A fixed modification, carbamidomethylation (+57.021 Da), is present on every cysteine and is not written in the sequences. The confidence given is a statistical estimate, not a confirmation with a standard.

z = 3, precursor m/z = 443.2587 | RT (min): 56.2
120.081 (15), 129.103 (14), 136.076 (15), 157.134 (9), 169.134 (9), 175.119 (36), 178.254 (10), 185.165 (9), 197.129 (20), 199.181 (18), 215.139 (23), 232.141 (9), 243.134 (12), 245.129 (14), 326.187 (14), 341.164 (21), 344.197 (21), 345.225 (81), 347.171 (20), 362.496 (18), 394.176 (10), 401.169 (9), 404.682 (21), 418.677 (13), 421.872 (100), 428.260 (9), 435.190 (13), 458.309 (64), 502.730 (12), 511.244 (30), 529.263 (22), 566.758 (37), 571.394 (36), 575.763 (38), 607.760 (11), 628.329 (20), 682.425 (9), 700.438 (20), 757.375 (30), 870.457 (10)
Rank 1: KVGDEVEIIGLR (confidence 0.99)
Precursor mass error: +2.7 ppm | Intensity explained: 37% | Bond coverage: 6 of 11 | Precursor neutral mass: 1326.754 Da | Termini: one end was not made by the enzyme | Residues whose order the peaks leave open: K1-E5, G10-L11
Matched peaks:
y1: 175.12
y3: 345.23
internal VGDE: 401.17
y4: 458.31
b5: 529.26
y5: 571.39
b6: 628.33
y6-H2O: 682.43
y6: 700.44
b7: 757.38
b8: 870.46

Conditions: The biological source of the sample is Moorella thermoacetica ATCC 39073. Protease used: trypsin. Instrument: Orbitrap Fusion Lumos; fragmentation: HCD.